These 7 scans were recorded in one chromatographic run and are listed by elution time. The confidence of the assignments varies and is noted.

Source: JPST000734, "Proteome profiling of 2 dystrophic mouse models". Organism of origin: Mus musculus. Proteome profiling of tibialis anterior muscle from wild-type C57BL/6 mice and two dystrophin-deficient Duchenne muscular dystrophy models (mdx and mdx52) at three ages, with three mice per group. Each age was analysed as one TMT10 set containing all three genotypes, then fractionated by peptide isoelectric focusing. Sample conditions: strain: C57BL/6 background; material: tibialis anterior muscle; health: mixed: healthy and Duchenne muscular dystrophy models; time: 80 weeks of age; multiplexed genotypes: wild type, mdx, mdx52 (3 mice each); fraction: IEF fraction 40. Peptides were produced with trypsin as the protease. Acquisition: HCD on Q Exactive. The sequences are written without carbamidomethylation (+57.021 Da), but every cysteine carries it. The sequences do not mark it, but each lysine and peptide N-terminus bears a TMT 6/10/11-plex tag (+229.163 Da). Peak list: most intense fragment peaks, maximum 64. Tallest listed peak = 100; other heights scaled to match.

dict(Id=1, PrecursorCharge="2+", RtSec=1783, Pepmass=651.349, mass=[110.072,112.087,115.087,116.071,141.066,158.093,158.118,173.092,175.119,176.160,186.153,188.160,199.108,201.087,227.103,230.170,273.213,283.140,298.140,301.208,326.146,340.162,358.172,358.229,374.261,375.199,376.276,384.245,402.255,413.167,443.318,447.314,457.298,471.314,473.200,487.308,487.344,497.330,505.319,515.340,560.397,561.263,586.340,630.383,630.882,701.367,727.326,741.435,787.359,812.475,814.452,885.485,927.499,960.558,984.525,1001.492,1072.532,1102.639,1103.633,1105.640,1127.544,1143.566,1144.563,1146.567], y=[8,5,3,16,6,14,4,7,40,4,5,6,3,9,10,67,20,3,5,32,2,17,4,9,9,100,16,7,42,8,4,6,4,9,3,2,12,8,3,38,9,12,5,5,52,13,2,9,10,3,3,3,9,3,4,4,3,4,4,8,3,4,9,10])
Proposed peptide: ATLPEADGE[Methyl]R
Confidence: probable, 90%
Modifications: methylation on E9 | Calculated mass: 1300.6826 Da | Backbone bonds with an ion: 8 of 9 | Protein match: Alpha-actinin-2 (Actn2, Q9JI91) | Residues: 563-572 | Protein's organism: Mus musculus | Stretches of unproven order: P4-E5
Peak identities: 112.087 [imm R-NH3]; 158.093 [y1-NH3]; 173.092 [internal EA-CO]; 175.119 [y1]; 199.108 [internal PE-CO]; 201.087 [internal EA]; 227.103 [internal PE]; 230.170 [whole tag]; 273.213 [a1]; 298.140 [internal PEA]; 301.208 [b1]; 358.172 [y3-NH3]; 374.261 [a2]; 375.199 [y3]; 384.245 [b2-H2O]; 402.255 [b2]; 413.167 [internal PEAD]; 473.200 [y4-NH3]; 487.344 [a3]; 497.330 [b3-H2O]; 515.340 [b3]; 561.263 [y5]; 741.435 [b5]; 787.359 [y7]; 812.475 [b6]; 927.499 [b7]; 984.525 [b8]; 1001.492 [y9]

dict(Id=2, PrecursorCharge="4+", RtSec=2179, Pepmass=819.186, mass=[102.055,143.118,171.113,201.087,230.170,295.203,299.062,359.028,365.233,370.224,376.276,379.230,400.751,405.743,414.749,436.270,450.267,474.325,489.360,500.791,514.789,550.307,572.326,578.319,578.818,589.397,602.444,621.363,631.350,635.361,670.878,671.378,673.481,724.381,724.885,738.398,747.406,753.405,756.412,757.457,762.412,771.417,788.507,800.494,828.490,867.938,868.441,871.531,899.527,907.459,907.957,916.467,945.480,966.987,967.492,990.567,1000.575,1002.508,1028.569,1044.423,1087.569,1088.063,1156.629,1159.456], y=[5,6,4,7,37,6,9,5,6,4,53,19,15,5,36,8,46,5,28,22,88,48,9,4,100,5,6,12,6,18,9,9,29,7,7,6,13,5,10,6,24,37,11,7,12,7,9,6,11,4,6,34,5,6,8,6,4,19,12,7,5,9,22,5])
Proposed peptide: RAAAASAAEAGIATPGTEGERDSDDALLK picked at isotope +1
Confidence: secure, 99%
Modifications: only the fixed ones | Calculated mass: 3271.7050 Da | Backbone bonds with an ion: 19 of 28 | Stretches of unproven order: R1-A5, G16-E18, G19-E20, R21-D22, S23-D24
Peak identities: 102.055 [imm E]; 143.118 [internal GI-CO]; 171.113 [internal GI]; 201.087 [internal AE]; 230.170 [whole tag]; 370.224 [b6-H2O++]; 376.276 [y1]; 379.230 [b6++]; 405.743 [b7-H2O++]; 414.749 [b7++]; 450.267 [b8++]; 489.360 [y2]; 514.789 [b9++]; 550.307 [b10++]; 578.818 [b11++]; 602.444 [y3]; 631.350 [y9++]; 635.361 [b12++]; 670.878 [b13++]; 671.378 [b13++ 13C]; 673.481 [y4]; 724.381 [y11++]; 724.885 [y11++ 13C]; 757.457 [b6]; 788.507 [y5]; 800.494 [a7]; 828.490 [b7]; 867.938 [y14++]; 868.441 [y24+++]; 871.531 [a8]; 899.527 [b8]; 907.459 [y15-H2O++]; 907.957 [y15-NH3++]; 916.467 [y15++]; 966.987 [y16++]; 967.492 [y16++ 13C]; 990.567 [y7]; 1000.575 [a9]; 1002.508 [y17++]; 1028.569 [b9]; 1087.569 [y19++]; 1088.063 [y19++ 13C]; 1156.629 [b11]

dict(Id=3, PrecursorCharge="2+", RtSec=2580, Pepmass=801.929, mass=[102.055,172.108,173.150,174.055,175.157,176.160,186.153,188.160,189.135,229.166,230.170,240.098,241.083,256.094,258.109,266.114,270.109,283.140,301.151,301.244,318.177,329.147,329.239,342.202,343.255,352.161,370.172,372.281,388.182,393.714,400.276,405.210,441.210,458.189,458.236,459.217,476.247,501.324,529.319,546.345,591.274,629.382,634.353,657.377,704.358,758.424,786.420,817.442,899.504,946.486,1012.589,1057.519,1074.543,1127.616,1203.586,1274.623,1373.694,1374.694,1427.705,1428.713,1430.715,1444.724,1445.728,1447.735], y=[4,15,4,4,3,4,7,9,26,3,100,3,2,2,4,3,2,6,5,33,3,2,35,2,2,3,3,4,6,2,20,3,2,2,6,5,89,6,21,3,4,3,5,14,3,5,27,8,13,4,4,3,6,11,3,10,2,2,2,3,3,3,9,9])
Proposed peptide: VAEQELLDASER[Methyl]
Confidence: favoured, 80%
Other contenders: VAEQELLDASE[Methyl]R [outside chance, 10%]
Protein match: Myosin-4 (Myh4, Q5SX39) | Residues: 1705-1716 | Protein's organism: Mus musculus
Peak identities (best match): 102.055 [imm E]; 172.108 [y1-NH3]; 189.135 [y1]; 230.170 [whole tag]; 240.098 [internal EQ-H2O]; 258.109 [internal EQ]; 301.151 [y2-NH3]; 301.244 [a1]; 318.177 [y2]; 329.147 [internal AEQ]; 329.239 [b1]; 342.202 [internal LLD]; 372.281 [a2]; 388.182 [y3-NH3]; 400.276 [b2]; 405.210 [y3]; 458.189 [internal AEQE]; 458.236 [y4-H2O]; 459.217 [y4-NH3]; 476.247 [y4]; 501.324 [a3]; 529.319 [b3]; 591.274 [y5]; 629.382 [a4]; 657.377 [b4]; 704.358 [y6]; 758.424 [a5]; 786.420 [b5]; 817.442 [y7]; 899.504 [b6]; 946.486 [y8]; 1012.589 [b7]; 1057.519 [y9-NH3]; 1074.543 [y9]; 1127.616 [b8]; 1203.586 [y10]; 1274.623 [y11]

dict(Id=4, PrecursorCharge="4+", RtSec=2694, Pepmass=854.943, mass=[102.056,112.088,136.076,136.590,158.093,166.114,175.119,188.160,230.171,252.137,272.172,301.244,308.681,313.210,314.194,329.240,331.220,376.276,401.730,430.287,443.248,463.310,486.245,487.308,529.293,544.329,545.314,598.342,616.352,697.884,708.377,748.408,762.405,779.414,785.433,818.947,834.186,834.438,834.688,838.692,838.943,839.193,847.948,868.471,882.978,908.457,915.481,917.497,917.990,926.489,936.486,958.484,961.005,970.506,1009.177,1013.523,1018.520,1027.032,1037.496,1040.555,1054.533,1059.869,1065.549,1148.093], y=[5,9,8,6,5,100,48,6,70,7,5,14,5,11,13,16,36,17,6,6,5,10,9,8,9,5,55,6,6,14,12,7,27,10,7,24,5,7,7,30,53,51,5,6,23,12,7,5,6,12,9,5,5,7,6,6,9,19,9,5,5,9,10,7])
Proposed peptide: VTDYAEEKEIQSSNLETAM[Oxidation]SVIGDRR picked at isotope +1
Confidence: secure, 99%
Modifications: oxidation on M19 | Calculated mass: 3414.7343 Da | Backbone bonds with an ion: 19 of 25 | Protein match: Huntingtin-interacting protein K (Hypk, Q9CR41) | Residues: 38-63 | Protein's organism: Mus musculus | Stretches of unproven order: S13-N14, L15-E16, T17-M19, S20-V21, G23-D24
Peak identities: 102.056 [imm E]; 112.088 [imm R-NH3]; 136.076 [imm Y]; 158.093 [y1-NH3]; 166.114 [y2++]; 175.119 [y1]; 230.171 [whole tag]; 252.137 [y4++]; 301.244 [a1]; 308.681 [y5++]; 313.210 [y2-H2O]; 314.194 [y2-NH3]; 329.240 [b1]; 331.220 [y2]; 401.730 [y7++]; 430.287 [b2]; 486.245 [y4-NH3]; 487.308 [internal EK]; 545.314 [b3]; 598.342 [y5-H2O]; 616.352 [y5]; 697.884 [b8++]; 708.377 [b4]; 762.405 [b9++]; 779.414 [b5]; 785.433 [y7-NH3]; 818.947 [b10++]; 838.692 [precursor-CH4SO++++]; 838.943 [precursor-CH4SO++++ 13C]; 839.193 [precursor-CH4SO++++ 13C2]; 882.978 [b11++]; 908.457 [b6]; 926.489 [b12++]; 961.005 [b13-H2O++]; 1018.520 [b14-NH3++]; 1027.032 [b14++]; 1037.496 [b7]; 1148.093 [b16++]

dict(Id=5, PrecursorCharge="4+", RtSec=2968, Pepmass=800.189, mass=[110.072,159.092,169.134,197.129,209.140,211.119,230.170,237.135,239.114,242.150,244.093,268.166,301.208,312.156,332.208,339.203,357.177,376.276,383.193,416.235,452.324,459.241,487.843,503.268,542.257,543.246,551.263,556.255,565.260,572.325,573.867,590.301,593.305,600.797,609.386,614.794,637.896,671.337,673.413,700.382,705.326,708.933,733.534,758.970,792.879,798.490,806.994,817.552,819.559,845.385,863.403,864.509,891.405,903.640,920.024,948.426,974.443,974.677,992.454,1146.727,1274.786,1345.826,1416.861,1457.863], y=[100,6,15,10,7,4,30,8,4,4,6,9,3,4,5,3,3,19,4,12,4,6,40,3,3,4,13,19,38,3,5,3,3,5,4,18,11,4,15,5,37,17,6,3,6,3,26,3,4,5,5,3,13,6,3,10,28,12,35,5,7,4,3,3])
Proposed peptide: ADSSDWTHVLQDPVAAGAGDAGLKK picked at isotope +1
Confidence: secure, 99%
Modifications: only the fixed ones | Calculated mass: 3195.7133 Da | Backbone bonds with an ion: 21 of 24 | Protein match: Junctional sarcoplasmic reticulum protein 1 (Jsrp1, Q3MI48) | Residues: 45-69 | Protein's organism: Mus musculus | Stretches of unproven order: P13-V14, G19-D20, G22-L23
Peak identities: 110.072 [imm H]; 159.092 [imm W]; 169.134 [internal PV-CO]; 197.129 [internal PV]; 209.140 [internal HV-CO]; 211.119 [internal TH-CO]; 230.170 [whole tag]; 237.135 [internal HV]; 239.114 [internal TH]; 242.150 [internal LQ]; 244.093 [internal QD]; 268.166 [internal PVA]; 301.208 [b1]; 312.156 [internal DPV]; 339.203 [internal PVAA]; 357.177 [internal LQD]; 376.276 [y1]; 383.193 [internal DPVA]; 416.235 [b2]; 452.324 [y4++]; 487.843 [y5++]; 503.268 [b3]; 556.255 [b8-H2O++]; 565.260 [b8++]; 573.867 [y7++]; 590.301 [b4]; 609.386 [y8++]; 614.794 [b9++]; 637.896 [y9++]; 671.337 [b10++]; 673.413 [y10++]; 705.326 [b5]; 708.933 [y11++]; 733.534 [y2]; 792.879 [b12++]; 806.994 [y13++]; 864.509 [y14++]; 891.405 [b6]; 903.640 [y4]; 920.024 [y15-NH3++]; 974.443 [b7-H2O]; 974.677 [y5]; 992.454 [b7]; 1146.727 [y7]; 1274.786 [y9]; 1345.826 [y10]; 1416.861 [y11]

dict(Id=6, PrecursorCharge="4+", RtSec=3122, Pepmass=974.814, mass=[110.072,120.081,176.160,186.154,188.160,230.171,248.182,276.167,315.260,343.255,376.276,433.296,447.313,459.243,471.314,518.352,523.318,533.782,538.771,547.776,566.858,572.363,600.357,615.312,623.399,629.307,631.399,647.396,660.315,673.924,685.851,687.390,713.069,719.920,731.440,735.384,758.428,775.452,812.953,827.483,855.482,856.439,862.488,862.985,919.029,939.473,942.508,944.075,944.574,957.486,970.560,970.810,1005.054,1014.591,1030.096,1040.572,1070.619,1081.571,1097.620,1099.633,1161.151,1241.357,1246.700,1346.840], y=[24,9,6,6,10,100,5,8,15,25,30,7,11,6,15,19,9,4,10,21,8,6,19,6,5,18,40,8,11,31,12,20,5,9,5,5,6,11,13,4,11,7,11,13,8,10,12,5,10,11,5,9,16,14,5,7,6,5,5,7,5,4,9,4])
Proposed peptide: LQESPAPEKGEVLGDALQLDTLKQEAAK picked at isotope +1
Confidence: secure, 99%
Modifications: only the fixed ones | Calculated mass: 3894.2125 Da | Backbone bonds with an ion: 22 of 27 | Protein match: Nuclear mitotic apparatus protein 1 (Numa1, E9Q7G0) | Residues: 395-422 | Protein's organism: Mus musculus | Stretches of unproven order: P5-A6, P7-E8, G10-E11, G14-D15, L17-Q18
Peak identities: 230.171 [whole tag]; 315.260 [a1]; 343.255 [b1]; 376.276 [y1]; 447.313 [y2]; 471.314 [b2]; 518.352 [y3]; 566.858 [y6++]; 572.363 [a3]; 600.357 [b3]; 623.399 [y7++]; 647.396 [y4]; 673.924 [y8++]; 687.390 [b4]; 719.920 [b9++]; 731.440 [y9++]; 758.428 [y5-NH3]; 775.452 [y5]; 812.953 [b11++]; 827.483 [a6]; 855.482 [b6]; 862.488 [b12++]; 862.985 [b12++ 13C]; 919.029 [b13++]; 944.075 [y13++]; 944.574 [y13++ 13C]; 1005.054 [b15++]; 1030.096 [y15++]; 1040.572 [b16++]; 1081.571 [b8]; 1161.151 [b18++]; 1346.840 [y8]

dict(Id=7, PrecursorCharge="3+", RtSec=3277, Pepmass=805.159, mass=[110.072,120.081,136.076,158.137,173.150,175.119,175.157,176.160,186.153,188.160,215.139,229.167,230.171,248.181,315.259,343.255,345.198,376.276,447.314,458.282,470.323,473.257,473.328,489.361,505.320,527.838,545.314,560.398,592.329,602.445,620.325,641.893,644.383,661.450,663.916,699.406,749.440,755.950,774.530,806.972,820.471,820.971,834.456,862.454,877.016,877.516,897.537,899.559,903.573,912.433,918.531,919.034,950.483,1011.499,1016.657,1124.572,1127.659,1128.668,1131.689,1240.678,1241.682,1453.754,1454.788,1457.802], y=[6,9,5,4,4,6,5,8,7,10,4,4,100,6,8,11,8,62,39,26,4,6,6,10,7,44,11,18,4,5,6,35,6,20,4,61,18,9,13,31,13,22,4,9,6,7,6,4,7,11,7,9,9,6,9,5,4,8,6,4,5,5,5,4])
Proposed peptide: not identified